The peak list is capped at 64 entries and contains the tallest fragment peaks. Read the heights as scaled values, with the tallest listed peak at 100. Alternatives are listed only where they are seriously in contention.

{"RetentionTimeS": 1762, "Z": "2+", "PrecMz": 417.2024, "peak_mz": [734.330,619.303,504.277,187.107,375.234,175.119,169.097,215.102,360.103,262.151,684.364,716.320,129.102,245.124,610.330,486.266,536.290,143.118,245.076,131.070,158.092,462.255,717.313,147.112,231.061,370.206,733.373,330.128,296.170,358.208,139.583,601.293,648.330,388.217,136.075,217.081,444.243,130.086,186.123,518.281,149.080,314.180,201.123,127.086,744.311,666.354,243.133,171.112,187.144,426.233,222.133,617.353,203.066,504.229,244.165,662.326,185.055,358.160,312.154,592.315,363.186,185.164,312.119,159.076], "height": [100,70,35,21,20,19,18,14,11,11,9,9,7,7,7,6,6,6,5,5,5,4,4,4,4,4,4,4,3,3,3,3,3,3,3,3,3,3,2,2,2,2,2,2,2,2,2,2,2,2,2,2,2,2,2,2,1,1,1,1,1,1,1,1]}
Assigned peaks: 175.119: y1+, 262.151: y2+, 375.234: y3+, 504.277: y4+, 619.303: y5+, 734.330: y6+, 215.102: b2+, 330.128: b3+, 158.092: y1-NH3+, 245.124: y2-NH3+, 358.208: y3-NH3+, 486.266: y4-H2O+, 601.293: y5-H2O+, 716.320: y6-H2O+, 312.119: b3-H2O+, 187.107: a2+, 201.123: int(LS), 203.066: int(DD-CO), 217.081: int(DE-CO), 231.061: int(DD), 243.133: int(EL), 245.076: int(DE), 358.160: int(DEL), 360.103: int(DDE)
Match: VDDELSR (prob. 99%)
Matched intensity: 73%; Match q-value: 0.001; Measured neutral mass: 832.390 Da; Order taken from the database: none

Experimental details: Sample species: Marchantia polymorpha. The proteins had been digested by trypsin. The mass spectrometer used was Orbitrap Exploris 480, with HCD as the fragmentation method.